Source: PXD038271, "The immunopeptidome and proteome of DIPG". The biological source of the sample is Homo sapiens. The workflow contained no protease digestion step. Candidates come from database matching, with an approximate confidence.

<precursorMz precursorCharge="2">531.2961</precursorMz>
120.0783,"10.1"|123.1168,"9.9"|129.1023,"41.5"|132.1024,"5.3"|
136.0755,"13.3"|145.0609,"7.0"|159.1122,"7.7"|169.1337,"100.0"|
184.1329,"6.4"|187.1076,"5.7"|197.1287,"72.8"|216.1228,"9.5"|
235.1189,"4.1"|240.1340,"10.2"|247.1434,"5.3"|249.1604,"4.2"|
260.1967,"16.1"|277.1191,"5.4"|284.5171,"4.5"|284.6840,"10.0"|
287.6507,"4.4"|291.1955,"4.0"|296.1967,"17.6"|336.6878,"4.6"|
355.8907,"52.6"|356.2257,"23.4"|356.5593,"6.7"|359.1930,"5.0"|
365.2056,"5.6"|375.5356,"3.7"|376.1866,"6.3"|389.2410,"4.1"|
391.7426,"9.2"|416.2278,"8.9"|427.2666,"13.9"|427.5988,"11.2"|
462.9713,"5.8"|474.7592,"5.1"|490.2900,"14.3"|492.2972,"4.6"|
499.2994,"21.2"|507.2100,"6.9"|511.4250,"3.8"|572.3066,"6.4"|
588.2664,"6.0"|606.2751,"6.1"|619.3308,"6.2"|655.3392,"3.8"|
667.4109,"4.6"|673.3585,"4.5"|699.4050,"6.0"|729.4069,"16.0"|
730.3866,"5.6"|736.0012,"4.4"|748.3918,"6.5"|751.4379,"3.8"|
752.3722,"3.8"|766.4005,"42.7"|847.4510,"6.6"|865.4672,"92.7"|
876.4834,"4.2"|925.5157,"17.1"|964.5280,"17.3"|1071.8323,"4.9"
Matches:
  PVVFETEKL 99%
Modified residues: none
Chemical formula: C50H80N10O15
Species: Homo sapiens
Order taken from the database: none
Marked peaks:
169.1337: a2+
865.4672: y7+
197.1287: b2+
766.4005: y6+
296.1967: b3+
964.5280: y8+
260.1967: y2+
490.2900: y4+
120.0783: F immonium
507.2100: internal FETE
847.4510: y7-H2O+
748.3918: y6-H2O+
572.3066: b5+
376.1866: internal VFE
619.3308: y5+
277.1191: internal FE
132.1024: y1+
247.1434: internal VF
359.1930: internal TEK
673.3585: b6+
389.2410: y3+
655.3392: b6-H2O+